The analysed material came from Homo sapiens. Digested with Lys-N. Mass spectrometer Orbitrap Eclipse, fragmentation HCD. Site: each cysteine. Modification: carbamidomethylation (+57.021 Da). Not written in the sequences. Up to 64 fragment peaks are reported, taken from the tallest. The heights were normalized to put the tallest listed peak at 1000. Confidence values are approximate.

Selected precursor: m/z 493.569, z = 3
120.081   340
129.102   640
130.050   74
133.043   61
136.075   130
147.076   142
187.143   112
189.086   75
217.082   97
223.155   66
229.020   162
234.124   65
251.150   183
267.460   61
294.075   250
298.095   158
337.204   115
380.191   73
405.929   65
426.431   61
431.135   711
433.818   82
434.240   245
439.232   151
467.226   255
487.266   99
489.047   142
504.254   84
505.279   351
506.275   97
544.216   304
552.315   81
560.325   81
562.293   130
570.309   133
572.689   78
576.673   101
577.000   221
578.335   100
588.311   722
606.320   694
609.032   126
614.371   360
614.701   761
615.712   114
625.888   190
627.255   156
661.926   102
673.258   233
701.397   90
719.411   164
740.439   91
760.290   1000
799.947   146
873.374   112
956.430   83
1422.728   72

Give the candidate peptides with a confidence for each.
KGTFATLSELHCD - firm, 99%

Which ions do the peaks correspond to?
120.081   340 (F immonium)
129.102   640 (?)
130.050   74 (?)
133.043   61 (C(cam) immonium)
136.075   130 (?)
147.076   142 (?)
187.143   112 (?)
189.086   75 (int SE-28)
217.082   97 (int SE)
223.155   66 (int LH-28)
229.020   162 (?)
234.124   65 (?)
251.150   183 (int LH)
267.460   61 (?)
294.075   250 (y2)
298.095   158 (int HC)
337.204   115 (?)
380.191   73 (int ELH)
405.929   65 (?)
426.431   61 (?)
431.135   711 (y3)
433.818   82 (?)
434.240   245 (b4)
439.232   151 (?)
467.226   255 (int SELH)
487.266   99 (b5-18)
489.047   142 (?)
504.254   84 (?)
505.279   351 (b5)
506.275   97 (?)
544.216   304 (y4)
552.315   81 (?)
560.325   81 (?)
562.293   130 (?)
570.309   133 (?)
572.689   78 (?)
576.673   101 (?)
577.000   221 (?)
578.335   100 (?)
588.311   722 (b6-18)
606.320   694 (b6)
609.032   126 (?)
614.371   360 (?)
614.701   761 (?)
615.712   114 (?)
625.888   190 (?)
627.255   156 (?)
661.926   102 (?)
673.258   233 (y5)
701.397   90 (b7-18)
719.411   164 (b7)
740.439   91 (?)
760.290   1000 (y6)
799.947   146 (?)
873.374   112 (y7)
956.430   83 (y8-18)
1422.728   72 (?)

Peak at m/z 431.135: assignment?
The peak at m/z 431.135 is y3: the last 3 residues (HCD), charge 1+.

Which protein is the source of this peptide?
Hemoglobin subunit beta (HBB, P68871), residues 83 to 95.